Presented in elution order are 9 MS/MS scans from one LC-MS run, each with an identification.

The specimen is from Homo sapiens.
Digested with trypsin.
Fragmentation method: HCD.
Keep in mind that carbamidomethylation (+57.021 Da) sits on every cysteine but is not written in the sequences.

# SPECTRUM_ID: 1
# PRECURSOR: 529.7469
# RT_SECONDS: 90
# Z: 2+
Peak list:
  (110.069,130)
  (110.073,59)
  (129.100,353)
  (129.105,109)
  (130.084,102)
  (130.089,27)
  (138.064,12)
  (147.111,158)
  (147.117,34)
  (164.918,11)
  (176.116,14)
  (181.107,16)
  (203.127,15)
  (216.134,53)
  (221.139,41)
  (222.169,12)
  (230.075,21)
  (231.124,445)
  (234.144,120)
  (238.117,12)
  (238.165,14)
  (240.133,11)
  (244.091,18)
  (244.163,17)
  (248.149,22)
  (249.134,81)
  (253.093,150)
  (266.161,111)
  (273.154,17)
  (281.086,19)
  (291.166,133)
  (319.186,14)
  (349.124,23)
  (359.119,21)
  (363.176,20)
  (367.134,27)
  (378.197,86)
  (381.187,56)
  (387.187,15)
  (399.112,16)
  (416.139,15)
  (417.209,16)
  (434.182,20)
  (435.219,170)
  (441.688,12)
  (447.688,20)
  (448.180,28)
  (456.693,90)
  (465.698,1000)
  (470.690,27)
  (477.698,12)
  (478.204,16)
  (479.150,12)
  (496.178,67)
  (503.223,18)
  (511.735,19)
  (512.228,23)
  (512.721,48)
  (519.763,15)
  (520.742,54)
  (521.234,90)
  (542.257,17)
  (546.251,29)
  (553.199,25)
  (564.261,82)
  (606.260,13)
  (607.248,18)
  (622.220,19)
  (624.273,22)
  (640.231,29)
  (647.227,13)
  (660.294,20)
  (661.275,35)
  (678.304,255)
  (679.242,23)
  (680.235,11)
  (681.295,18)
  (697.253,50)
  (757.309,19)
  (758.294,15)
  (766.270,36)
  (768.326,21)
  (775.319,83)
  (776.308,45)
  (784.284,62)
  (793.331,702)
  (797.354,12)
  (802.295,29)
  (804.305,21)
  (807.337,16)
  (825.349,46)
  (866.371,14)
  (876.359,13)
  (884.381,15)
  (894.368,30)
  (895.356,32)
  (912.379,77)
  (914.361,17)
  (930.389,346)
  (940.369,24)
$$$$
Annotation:
110.07	immonium H
129.10	y1-H2O
130.08	y1-NH3
147.11	y1
216.13	y2-H2O
230.08	int(DN)
234.14	y2
238.17	a2
244.09	int(NE)
248.15	b2-H2O
249.13	b2-NH3
253.09	int(HD)
266.16	b2
273.15	y3-H2O
291.17	y3
359.12	int(DNE)
363.18	b3-H2O
367.13	int(HDN)
378.20	y4
381.19	b3
416.14	int(DNEG)
417.21	y5-H2O
435.22	y5
447.69	b9-H2O^2+
448.18	b9-NH3^2+
456.69	b9^2+
465.70	y9^2+
478.20	b4-NH3
496.18	int(HDNE)
520.74	precursor-H2O^2+
521.23	precursor-NH3^2+
546.25	y6-H2O
564.26	y6
606.26	b5-H2O
607.25	b5-NH3
624.27	b5
660.29	y7-H2O
661.28	y7-NH3
678.30	y7
681.30	b6
768.33	b7
775.32	y8-H2O
776.31	y8-NH3
793.33	y8
797.35	a8
807.34	b8-H2O
825.35	b8
884.38	a9
894.37	b9-H2O
895.36	b9-NH3
912.38	b9
930.39	y9
Top hit: KHDNEGSGSK
Confidence in the match: 99%
Elemental formula: C41H67N15O18; Bonds covered: 9 of 9; From protein: X-ray repair cross-complementing protein 6 (XRCC6, P12956)

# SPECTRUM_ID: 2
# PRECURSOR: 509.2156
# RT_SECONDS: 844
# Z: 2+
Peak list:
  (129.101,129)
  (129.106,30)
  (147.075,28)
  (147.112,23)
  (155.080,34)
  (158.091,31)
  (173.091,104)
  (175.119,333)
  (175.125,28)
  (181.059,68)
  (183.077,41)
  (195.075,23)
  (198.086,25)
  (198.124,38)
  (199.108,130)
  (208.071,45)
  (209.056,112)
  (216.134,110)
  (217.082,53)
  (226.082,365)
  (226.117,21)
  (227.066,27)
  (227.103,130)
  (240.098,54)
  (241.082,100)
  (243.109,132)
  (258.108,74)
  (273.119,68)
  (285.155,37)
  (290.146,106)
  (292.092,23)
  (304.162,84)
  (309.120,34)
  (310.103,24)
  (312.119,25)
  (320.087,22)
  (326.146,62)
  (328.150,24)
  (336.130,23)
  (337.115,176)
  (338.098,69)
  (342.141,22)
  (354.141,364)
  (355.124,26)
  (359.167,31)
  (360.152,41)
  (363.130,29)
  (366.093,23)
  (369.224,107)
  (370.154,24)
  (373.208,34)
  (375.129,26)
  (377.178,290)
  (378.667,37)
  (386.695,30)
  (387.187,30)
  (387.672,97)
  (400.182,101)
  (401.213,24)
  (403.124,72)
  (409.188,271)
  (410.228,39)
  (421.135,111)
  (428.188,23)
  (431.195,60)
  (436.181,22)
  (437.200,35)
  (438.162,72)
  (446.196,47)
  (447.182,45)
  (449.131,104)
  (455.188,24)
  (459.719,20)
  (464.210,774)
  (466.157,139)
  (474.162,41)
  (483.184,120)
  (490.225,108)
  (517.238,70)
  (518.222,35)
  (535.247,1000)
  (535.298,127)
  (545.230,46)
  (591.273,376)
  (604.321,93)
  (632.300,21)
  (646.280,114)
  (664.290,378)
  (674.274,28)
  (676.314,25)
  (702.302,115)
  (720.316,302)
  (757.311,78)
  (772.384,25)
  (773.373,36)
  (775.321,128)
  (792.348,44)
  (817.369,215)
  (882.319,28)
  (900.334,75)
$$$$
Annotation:
158.09	y1-NH3
175.12	y1
198.09	a2
208.07	b2-H2O
209.06	b2-NH3
226.08	b2
240.10	int(QE-H2O)
243.11	int(NQ)
258.11	int(QE)
273.12	y2-NH3
290.15	y2
326.15	a3
336.13	b3-H2O
337.12	b3-NH3
354.14	b3
359.17	y3-H2O
360.15	y3-NH3
377.18	y3
387.67	y7-H2O^2+
446.20	y4-H2O
447.18	y4-NH3
455.19	a4
464.21	y4
466.16	b4-NH3
483.18	b4
517.24	y5-H2O
518.22	y5-NH3
535.25	y5
646.28	y6-H2O
664.29	y6
775.32	y7-NH3
792.35	y7
Top hit: (pyro)-QNQEASSDR
Confidence in the match: 99%
Elemental formula: C38H60N14O19; Bonds covered: 7 of 8

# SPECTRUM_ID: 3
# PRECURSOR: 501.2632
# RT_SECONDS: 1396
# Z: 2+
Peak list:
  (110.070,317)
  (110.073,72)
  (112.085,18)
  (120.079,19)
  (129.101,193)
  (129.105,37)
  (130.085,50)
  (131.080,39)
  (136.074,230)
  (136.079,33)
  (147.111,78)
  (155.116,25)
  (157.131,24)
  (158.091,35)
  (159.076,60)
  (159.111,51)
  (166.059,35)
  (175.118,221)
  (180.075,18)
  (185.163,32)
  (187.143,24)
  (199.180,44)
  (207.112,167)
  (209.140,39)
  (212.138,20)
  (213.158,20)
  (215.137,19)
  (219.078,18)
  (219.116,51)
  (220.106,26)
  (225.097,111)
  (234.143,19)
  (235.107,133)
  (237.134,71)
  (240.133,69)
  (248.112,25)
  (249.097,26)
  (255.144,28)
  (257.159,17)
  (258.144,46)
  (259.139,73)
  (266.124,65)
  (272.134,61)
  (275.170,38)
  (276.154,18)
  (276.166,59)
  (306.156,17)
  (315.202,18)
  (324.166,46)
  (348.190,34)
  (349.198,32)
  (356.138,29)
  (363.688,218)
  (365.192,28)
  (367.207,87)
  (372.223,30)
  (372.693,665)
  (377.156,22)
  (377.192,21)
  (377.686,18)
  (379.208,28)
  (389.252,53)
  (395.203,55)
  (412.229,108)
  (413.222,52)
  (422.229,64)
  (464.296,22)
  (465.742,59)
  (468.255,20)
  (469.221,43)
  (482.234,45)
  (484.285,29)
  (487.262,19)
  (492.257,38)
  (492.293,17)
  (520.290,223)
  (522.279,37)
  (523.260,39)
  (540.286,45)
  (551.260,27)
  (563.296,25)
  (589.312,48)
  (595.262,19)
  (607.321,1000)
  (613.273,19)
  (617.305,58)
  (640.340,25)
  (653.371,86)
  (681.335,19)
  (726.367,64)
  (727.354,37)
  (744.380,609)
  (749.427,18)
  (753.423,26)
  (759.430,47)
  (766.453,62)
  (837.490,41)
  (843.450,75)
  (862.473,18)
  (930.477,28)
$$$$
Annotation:
110.07	immonium H
112.09	immonium R-NH3
131.08	a2
158.09	y1-NH3
159.08	b2
175.12	y1
187.14	int(IT-CO)
209.14	int(VH-CO)
215.14	int(IT)
219.08	int(SM)
225.10	int(HS)
237.13	int(VH)
240.13	b3-H2O
258.14	b3
259.14	y2-NH3
276.17	y2
306.16	int(SVH-H2O)
324.17	int(SVH)
356.14	int(HSM)
367.21	a4
372.22	y3-NH3
372.69	y6^2+
377.19	b4-H2O
389.25	y3
395.20	b4
413.22	y7-H2O^2+
422.23	y7^2+
465.74	y8^2+
469.22	int(HSMI)
482.23	b5
492.26	precursor-H2O^2+
520.29	y4
589.31	y5-H2O
595.26	b6-H2O
607.32	y5
613.27	b6
727.35	y6-NH3
744.38	y6
843.45	y7
930.48	y8
Top hit: ASVHSMITR
Confidence in the match: 99%
Elemental formula: C41H72N14O13S; Bonds covered: 8 of 8; From protein: Protein-tyrosine sulfotransferase 2 (TPST2, O60704)

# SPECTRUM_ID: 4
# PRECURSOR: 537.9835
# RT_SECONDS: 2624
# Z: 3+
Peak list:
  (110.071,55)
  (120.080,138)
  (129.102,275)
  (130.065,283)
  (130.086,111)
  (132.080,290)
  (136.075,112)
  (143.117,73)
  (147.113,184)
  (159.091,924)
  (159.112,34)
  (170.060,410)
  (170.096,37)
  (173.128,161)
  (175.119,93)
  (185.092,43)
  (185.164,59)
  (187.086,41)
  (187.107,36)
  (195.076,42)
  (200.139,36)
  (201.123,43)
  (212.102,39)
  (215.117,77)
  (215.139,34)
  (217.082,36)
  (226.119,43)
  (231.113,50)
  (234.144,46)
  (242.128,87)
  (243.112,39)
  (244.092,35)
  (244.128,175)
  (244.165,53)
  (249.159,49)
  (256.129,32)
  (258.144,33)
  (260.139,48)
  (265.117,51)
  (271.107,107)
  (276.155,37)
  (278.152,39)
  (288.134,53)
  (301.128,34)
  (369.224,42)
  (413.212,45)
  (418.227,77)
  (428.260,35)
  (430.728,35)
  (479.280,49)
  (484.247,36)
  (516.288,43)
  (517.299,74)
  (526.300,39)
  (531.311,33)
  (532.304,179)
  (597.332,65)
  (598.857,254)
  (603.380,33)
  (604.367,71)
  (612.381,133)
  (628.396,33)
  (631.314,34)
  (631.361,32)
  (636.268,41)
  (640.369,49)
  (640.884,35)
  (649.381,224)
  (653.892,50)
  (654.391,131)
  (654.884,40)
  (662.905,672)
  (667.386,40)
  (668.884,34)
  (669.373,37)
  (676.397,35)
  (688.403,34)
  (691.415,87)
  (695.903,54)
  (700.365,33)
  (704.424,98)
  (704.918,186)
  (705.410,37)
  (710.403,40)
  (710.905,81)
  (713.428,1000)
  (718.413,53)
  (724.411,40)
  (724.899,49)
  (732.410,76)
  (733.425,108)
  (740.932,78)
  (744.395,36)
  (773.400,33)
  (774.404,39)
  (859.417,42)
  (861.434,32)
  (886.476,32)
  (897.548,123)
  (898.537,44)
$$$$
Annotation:
129.10	y1-H2O
130.09	y1-NH3
147.11	y1
159.09	immonium W
185.09	int(PS)
234.14	y2
260.14	a2
288.13	b2
418.23	y4
428.26	int(TAVR)
531.31	y5
532.30	precursor-NH3^3+
603.38	y11-H2O^2+
612.38	y11^2+
654.39	y12-NH3^2+
662.91	y12^2+
704.42	y13-H2O^2+
704.92	y13-NH3^2+
713.43	y13^2+
724.41	b13-H2O^2+
724.90	b13-NH3^2+
897.55	y8
Top hit: WTTAVRPLRLPSSK
Confidence in the match: 99%
Elemental formula: C73H122N22O19; Bonds covered: 8 of 13; From protein: Granzyme H (GZMH, P20718)

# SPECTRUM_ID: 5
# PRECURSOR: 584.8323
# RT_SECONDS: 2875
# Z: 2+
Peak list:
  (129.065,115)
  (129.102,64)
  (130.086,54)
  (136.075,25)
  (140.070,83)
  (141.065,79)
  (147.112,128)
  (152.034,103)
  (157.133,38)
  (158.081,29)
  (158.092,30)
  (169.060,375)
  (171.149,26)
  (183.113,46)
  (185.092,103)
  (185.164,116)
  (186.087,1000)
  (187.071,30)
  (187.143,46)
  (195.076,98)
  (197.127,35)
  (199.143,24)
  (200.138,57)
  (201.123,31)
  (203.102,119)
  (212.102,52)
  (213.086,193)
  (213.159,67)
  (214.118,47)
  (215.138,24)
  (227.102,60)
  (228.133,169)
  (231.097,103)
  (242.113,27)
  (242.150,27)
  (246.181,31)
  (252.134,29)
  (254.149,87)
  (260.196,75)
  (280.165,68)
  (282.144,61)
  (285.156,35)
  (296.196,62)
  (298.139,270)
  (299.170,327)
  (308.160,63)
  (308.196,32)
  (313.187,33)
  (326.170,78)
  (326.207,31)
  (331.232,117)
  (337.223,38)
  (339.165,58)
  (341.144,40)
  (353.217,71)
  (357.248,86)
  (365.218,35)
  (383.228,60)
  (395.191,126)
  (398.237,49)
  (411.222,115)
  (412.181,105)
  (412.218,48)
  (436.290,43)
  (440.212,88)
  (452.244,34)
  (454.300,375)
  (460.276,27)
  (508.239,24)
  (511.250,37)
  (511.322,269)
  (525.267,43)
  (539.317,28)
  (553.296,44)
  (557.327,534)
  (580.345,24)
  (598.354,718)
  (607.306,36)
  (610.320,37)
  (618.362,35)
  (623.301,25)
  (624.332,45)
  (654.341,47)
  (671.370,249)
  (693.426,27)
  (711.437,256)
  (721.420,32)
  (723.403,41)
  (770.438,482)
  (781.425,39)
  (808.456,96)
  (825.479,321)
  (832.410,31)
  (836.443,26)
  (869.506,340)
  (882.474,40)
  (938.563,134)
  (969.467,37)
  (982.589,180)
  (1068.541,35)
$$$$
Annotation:
129.10	y1-H2O
130.09	y1-NH3
147.11	y1
158.09	a2
169.06	b2-NH3
186.09	b2
260.20	y2
282.14	b3-NH3
298.14	int(PEA)
299.17	b3
313.19	int(VVN)
331.23	y3
341.14	int(NPE)
398.24	b4
411.22	int(PEAL)
412.18	int(NPEA)
440.21	int(VNPE)
460.28	y4
539.32	y5-H2O
557.33	y5
654.34	y6-NH3
671.37	y6
770.44	y7
869.51	y8
982.59	y9
Top hit: GQLVVNPEALK via the M+1 peak
Confidence in the match: 90%
Elemental formula: C52H90N14O16; Bonds covered: 9 of 10; From protein: Guanylate-binding protein 2 (GBP2, P32456)

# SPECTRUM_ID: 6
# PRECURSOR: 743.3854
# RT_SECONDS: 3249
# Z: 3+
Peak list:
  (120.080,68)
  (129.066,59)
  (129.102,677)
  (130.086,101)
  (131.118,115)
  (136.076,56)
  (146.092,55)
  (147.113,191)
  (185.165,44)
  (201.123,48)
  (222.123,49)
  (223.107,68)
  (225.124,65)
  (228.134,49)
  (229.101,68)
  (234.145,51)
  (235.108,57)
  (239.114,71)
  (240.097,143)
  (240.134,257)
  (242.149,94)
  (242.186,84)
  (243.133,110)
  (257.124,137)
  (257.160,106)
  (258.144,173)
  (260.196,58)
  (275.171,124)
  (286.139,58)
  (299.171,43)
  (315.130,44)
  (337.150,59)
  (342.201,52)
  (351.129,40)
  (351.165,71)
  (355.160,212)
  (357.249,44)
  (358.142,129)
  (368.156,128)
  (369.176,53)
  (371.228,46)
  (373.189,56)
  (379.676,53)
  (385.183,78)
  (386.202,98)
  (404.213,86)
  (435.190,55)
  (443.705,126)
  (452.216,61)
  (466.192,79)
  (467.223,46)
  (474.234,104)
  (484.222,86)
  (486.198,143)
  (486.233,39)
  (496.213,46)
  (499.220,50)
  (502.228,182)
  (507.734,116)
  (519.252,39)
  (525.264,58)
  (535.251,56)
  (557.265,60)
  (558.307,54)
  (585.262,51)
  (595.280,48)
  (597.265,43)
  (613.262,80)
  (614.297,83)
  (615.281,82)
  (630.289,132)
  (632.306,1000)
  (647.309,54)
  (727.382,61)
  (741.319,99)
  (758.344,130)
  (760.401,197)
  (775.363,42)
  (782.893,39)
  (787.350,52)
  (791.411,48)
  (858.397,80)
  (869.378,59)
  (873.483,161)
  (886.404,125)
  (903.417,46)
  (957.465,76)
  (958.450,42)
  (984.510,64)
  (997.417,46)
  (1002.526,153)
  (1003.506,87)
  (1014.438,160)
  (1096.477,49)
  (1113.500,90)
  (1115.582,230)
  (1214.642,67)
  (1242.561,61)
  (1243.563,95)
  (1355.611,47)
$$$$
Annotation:
120.08	immonium F
129.10	y1-H2O
130.09	y1-NH3
147.11	y1
222.12	b2-H2O
223.11	b2-NH3
225.12	int(LE-H2O)
228.13	int(QV)
229.10	int(PM)
240.13	b2
242.19	int(LK)
243.13	int(LE)
257.12	int(QQ)
257.16	y2-H2O
258.14	y2-NH3
275.17	y2
337.15	b3-H2O
342.20	int(VLE)
355.16	b3
358.14	int(PME)
371.23	int(ELK)
379.68	b6^2+
385.18	int(QQQ)
386.20	y3-H2O
404.21	y3
435.19	b7-NH3^2+
443.71	b7^2+
474.23	a4
484.22	b4-H2O
486.20	int(PMEQ)
486.23	int(KPME)
499.22	b8-NH3^2+
502.23	b4
507.73	b8^2+
519.25	int(KDFQ)
535.25	y4
557.27	b9^2+
558.31	y9^2+
613.26	b5-NH3
614.30	y5-H2O
615.28	y5-NH3
630.29	b5
632.31	y5
727.38	y12-NH3^2+
741.32	b6-NH3
758.34	b6
760.40	y6
791.41	y13-NH3^2+
869.38	b7-NH3
873.48	y7
886.40	b7
984.51	y8-H2O
1002.53	y8
Top hit: (pyro)-QKDFQQQQVLELKPMEQK
Confidence in the match: 99%
Elemental formula: C98H158N26O31S; Bonds covered: 16 of 17; From protein: Nesprin-2 (SYNE2, Q8WXH0)

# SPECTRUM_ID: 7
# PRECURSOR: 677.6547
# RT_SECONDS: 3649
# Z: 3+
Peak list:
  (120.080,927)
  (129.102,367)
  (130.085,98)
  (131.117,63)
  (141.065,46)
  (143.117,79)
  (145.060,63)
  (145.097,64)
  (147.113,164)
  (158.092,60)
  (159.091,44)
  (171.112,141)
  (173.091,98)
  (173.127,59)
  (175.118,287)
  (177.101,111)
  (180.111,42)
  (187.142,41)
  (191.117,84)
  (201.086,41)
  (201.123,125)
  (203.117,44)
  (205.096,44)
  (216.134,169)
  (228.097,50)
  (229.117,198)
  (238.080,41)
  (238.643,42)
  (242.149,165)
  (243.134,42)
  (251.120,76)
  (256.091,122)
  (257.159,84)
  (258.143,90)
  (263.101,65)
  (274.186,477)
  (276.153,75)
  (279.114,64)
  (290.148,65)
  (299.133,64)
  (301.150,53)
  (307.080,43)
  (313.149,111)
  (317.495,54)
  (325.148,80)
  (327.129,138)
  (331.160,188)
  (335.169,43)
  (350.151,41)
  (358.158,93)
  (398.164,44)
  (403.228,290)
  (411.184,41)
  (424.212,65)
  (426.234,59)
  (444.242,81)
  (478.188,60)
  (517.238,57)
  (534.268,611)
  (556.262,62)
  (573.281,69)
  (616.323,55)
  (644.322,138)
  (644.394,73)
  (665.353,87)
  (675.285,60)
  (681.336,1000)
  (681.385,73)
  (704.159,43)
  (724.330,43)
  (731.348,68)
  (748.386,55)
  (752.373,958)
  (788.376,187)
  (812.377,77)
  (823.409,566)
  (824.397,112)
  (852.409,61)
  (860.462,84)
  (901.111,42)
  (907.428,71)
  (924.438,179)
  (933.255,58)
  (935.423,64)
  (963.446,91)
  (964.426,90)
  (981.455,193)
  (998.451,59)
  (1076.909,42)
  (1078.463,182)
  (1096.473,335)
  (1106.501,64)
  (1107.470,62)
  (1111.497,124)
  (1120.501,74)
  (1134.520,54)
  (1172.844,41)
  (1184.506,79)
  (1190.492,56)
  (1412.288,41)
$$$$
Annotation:
120.08	immonium F
145.06	int(SG)
145.10	int(TA-CO)
158.09	y1-NH3
173.09	int(TA)
175.12	y1
177.10	int(GF-CO)
201.09	int(EA)
201.12	int(DI-CO)
205.10	int(GF)
216.13	b2
229.12	int(DI)
243.13	int(IE)
251.12	int(FM-CO)
257.16	y2-NH3
263.10	int(FN(deam))
274.19	y2
279.11	int(FM)
290.15	int(AAF)
301.15	int(GTAA)
313.15	b3-H2O
331.16	b3
350.15	int(AFM)
358.16	int(DIE)
403.23	y3
426.23	b4-H2O
444.24	b4
517.24	y4-NH3
534.27	y4
556.26	b5-NH3
573.28	b5
616.32	a6
644.32	b6
681.34	y5
731.35	b7
752.37	y6
788.38	b8
823.41	y7
907.43	y8-NH3
963.45	y18-H2O^2+
Top hit: SKDIEASGFN(deam)GTAAFMEVR
Confidence in the match: 98%
Elemental formula: C87H135N23O31S; Bonds covered: 14 of 18; From protein: Rho GTPase-activating protein 30 (ARHGAP30, Q7Z6I6)

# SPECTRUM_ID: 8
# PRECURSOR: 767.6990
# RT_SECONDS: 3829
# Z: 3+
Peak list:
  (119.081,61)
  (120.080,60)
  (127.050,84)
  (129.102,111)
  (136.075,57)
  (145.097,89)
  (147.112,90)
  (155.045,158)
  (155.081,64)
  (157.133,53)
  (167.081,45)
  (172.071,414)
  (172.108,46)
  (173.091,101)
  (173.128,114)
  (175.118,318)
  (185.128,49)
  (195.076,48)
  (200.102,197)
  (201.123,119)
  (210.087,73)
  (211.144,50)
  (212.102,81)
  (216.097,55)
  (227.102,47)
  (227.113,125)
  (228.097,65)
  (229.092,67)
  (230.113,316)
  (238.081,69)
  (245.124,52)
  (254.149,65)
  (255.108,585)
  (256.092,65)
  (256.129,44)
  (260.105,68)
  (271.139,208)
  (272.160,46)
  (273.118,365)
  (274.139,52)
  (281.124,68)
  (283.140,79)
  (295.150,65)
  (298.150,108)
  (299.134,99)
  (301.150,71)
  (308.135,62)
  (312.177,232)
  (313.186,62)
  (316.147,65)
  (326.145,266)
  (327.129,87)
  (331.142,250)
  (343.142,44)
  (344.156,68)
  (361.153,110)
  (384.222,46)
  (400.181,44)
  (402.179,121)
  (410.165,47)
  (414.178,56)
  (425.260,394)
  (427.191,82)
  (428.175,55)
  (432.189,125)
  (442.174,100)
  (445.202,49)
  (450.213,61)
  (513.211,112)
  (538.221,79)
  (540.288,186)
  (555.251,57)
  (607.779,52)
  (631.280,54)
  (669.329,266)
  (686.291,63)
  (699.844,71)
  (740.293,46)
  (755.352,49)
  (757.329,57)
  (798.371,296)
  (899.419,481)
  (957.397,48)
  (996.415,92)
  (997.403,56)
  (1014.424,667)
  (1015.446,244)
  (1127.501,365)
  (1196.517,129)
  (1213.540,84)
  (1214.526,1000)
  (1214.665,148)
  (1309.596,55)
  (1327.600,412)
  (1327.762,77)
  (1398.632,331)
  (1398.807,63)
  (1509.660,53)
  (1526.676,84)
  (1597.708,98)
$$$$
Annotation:
155.05	b2-NH3
172.07	b2
175.12	y1
245.12	a3
254.15	int(ALS-H2O)
255.11	b3-H2O
256.09	b3-NH3
256.13	int(TAT-H2O)
271.14	int(AQA)
272.16	int(ALS)
273.12	b3
274.14	int(TAT)
283.14	int(ATQ-H2O)
295.15	y2-NH3
301.15	int(ATQ)
312.18	y2
313.19	int(QAL)
316.15	int(SLN(deam))
326.15	b4-H2O
327.13	b4-NH3
331.14	int(QMA)
343.14	int(TQM-H2O)
344.16	b4
361.15	int(TQM)
384.22	int(AQAL)
402.18	int(MAQA)
425.26	y3
427.19	b5-H2O
428.18	b5-NH3
432.19	int(ATQM)
445.20	b5
450.21	y7^2+
540.29	y4
555.25	b6-H2O
607.78	y10^2+
669.33	y5
686.29	b7-H2O
699.84	y12^2+
757.33	b8-H2O
798.37	y6
899.42	y7
957.40	b10-NH3
Top hit: GNTATQMAQALSLN(deam)TEEDIHR
Confidence in the match: 99%
Elemental formula: C93H153N29O37S; Bonds covered: 13 of 20; From protein: Serpin B9 (SERPINB9, P50453)

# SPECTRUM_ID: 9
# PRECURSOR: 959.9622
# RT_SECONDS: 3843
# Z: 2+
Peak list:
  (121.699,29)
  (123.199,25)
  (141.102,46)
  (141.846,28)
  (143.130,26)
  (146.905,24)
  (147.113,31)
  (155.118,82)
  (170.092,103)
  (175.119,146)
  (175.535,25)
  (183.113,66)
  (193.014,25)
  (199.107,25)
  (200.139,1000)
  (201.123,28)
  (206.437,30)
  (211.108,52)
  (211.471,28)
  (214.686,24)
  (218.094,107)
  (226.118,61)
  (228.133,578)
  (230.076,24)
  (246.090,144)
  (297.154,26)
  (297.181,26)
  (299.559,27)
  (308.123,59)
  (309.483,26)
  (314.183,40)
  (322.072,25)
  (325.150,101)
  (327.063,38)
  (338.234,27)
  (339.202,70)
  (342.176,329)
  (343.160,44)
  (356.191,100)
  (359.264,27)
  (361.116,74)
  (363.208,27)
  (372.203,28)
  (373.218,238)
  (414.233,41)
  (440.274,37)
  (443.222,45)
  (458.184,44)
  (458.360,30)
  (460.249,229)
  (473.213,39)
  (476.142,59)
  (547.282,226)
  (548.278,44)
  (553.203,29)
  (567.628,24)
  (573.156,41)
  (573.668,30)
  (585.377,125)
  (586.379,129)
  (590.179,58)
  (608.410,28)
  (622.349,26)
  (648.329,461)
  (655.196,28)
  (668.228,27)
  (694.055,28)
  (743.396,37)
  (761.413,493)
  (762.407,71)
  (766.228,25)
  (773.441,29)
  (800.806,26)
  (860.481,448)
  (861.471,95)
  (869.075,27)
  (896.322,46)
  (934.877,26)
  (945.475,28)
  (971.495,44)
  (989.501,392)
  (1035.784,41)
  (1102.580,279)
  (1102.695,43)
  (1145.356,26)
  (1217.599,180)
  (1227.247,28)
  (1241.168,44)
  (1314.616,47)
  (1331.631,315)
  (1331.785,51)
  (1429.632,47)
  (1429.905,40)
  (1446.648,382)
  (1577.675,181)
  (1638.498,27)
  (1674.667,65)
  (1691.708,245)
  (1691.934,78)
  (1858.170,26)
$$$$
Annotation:
175.12	y1
199.11	int(PT)
200.14	a2
211.11	b2-NH3
218.09	int(NM-CO)
228.13	b2
230.08	int(DN)
246.09	int(NM)
314.18	a3
325.15	b3-NH3
342.18	b3
343.16	int(NDL)
356.19	y3-NH3
361.12	int(NMD)
373.22	y3
443.22	y4-NH3
458.18	int(DNDL)
460.25	y4
473.21	b4
476.14	int(MDND)
547.28	y5
648.33	y6
743.40	y7-H2O
761.41	y7
860.48	y8
Top hit: NINMDNDLEVLTSSPTR
Confidence in the match: 99%
Elemental formula: C78H131N23O31S; Bonds covered: 10 of 16; From protein: Ubiquitin carboxyl-terminal hydrolase 16 (USP16, Q9Y5T5)